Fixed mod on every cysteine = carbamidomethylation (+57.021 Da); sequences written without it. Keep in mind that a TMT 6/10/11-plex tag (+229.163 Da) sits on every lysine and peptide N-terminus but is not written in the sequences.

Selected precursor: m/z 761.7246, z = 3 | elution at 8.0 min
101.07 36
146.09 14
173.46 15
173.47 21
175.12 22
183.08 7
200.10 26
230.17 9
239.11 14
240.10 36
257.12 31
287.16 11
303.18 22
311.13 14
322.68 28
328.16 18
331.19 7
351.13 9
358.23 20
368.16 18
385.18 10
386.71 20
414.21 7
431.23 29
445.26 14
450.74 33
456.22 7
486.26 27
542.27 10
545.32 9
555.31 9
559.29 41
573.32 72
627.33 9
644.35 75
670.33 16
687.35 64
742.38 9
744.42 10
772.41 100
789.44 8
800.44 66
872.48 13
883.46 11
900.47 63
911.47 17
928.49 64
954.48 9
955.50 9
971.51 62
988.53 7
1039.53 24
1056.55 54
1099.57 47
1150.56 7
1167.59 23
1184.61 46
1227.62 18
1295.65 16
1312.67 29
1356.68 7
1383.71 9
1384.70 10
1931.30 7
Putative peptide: QSQAQQAQQQQLQQQQR
Certainty: 90%
Calculated mass: 2282.1679 Da | Mass error: -7.0 ppm | Cleavages seen: 16 of 16 | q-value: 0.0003 | Protein: Transcription factor BYE1 (CTHT_0064100, G0SEK8) | Location: 879-895
Assigned peaks:
y1: 175.12
y2: 303.18
y3: 431.23
y4: 559.29
y5: 687.35
y6: 800.44
y7: 928.49
y8: 1056.55
y9: 1184.61
y10: 1312.67
y11: 1383.71
b1: 358.23
b2: 445.26
b3: 573.32
b4: 644.35
b5: 772.41
b6: 900.47
b7: 971.51
b8: 1099.57
b9: 1227.62
y3-NH3: 414.21
y4-NH3: 542.27
y5-NH3: 670.33
y7-NH3: 911.47
y8-NH3: 1039.53
y9-NH3: 1167.59
y10-NH3: 1295.65
b3-H2O: 555.31
b4-NH3: 627.33
b7-NH3: 954.48
a3: 545.32
a5: 744.42
a6: 872.48
internal-QA: 200.10
internal-QQ: 257.12
internal-QAQ: 328.16
internal-QQQ: 385.18
internal-QAQQ: 456.22
immonium Q: 101.07
intact tag: 230.17
y11 iso1: 1384.70

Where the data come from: Species: Thermochaetoides thermophila. The study asks how the thermophilic fungus Chaetomium thermophilum adapts to high temperature. Mycelia grown for 3 days at the minimum, optimum and maximum growth temperatures (30, 50 and 55 °C) were compared by TMT-labelled quantitative proteomics and HILIC-enriched N-glycoproteomics. Peptides were generated by digestion with trypsin. Which instrument and fragmentation? Q Exactive Plus and HCD.